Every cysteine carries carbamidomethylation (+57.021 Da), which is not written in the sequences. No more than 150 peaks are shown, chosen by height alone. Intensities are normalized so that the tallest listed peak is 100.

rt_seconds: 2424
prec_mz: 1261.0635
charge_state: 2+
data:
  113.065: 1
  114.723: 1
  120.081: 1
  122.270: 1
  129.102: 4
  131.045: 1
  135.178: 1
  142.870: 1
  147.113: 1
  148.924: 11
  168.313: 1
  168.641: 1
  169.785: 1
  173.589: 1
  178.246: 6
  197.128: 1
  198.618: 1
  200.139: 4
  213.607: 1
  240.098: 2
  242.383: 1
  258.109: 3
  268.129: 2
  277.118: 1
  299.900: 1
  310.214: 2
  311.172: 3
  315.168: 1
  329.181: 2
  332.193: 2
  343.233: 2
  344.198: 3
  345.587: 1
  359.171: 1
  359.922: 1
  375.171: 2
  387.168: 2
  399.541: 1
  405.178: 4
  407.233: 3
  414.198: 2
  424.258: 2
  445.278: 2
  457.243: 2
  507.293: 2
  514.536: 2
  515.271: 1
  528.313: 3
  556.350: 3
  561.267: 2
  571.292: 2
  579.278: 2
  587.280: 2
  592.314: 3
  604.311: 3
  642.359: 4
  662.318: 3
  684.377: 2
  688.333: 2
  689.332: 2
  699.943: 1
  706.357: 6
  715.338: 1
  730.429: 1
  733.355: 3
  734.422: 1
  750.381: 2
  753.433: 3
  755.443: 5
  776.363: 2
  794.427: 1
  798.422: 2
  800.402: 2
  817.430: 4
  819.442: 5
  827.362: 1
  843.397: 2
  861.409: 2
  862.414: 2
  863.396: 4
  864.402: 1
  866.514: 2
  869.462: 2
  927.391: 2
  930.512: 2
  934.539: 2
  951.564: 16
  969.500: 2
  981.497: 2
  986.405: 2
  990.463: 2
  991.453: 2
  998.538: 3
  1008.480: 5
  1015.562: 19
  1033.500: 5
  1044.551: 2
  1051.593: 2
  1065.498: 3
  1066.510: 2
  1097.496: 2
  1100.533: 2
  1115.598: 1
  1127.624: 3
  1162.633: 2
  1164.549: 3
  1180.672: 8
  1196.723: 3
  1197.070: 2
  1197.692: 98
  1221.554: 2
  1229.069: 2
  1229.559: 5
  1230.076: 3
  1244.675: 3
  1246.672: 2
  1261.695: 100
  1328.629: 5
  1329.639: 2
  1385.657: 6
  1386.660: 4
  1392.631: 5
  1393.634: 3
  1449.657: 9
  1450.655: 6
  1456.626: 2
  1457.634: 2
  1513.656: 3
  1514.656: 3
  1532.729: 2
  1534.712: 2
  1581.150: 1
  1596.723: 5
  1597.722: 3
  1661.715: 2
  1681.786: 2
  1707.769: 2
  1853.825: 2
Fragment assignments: 120.08 = imm(F) | 129.10 = y1-H2O | 147.11 = y1 | 200.14 = b2 | 311.17 = b3-H2O | 329.18 = b3 | 343.23 = y3-CH4SO | 407.23 = y3 | 457.24 = b4 | 561.27 = y5-H2O | 579.28 = y5 | 587.28 = b5-NH3 | 604.31 = b5 | 662.32 = y6-CH4SO | 715.34 = b6-H2O | 733.36 = b6 | 776.36 = y7-CH4SO | 843.40 = b7-H2O | 861.41 = b7 | 862.41 = b7 isotope | 863.40 = y8-CH4SO | 864.40 = y8-CH4SO isotope | 927.39 = y8 | 990.46 = b8-H2O | 991.45 = b8-NH3 | 1008.48 = b8 | 1033.50 = y10-CH4SO | 1065.50 = b9 | 1066.51 = b9 isotope | 1097.50 = y10 | 1229.07 = parent-CH4SO 2+ | 1392.63 = y13-CH4SO | 1393.63 = y13-CH4SO isotope | 1449.66 = y14-CH4SO | 1450.66 = y14-CH4SO isotope | 1456.63 = y13 | 1457.63 = y13 isotope | 1513.66 = y14 | 1514.66 = y14 isotope | 1596.72 = y15-CH4SO | 1597.72 = y15-CH4SO isotope | 1681.79 = b15 | 1853.83 = y17-CH4SO
First choice: AKEQFEQFGPMMGLSNM[Oxidation]GDM[Oxidation]IK
Certainty: 90%
Also possible: none
Formula: C107H169N27O35S4
Calculated mass: 2520.1157 Da
Explained intensity: 21%
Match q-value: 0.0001
Neutral mass: 2520.112 Da

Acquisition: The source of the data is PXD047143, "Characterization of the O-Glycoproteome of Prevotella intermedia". Origin (species): Prevotella intermedia ATCC 25611 = DSM 20706. The sample: strain: ATCC 25611. Protein digestion was performed with trypsin. These spectra were measured on Orbitrap Fusion Lumos.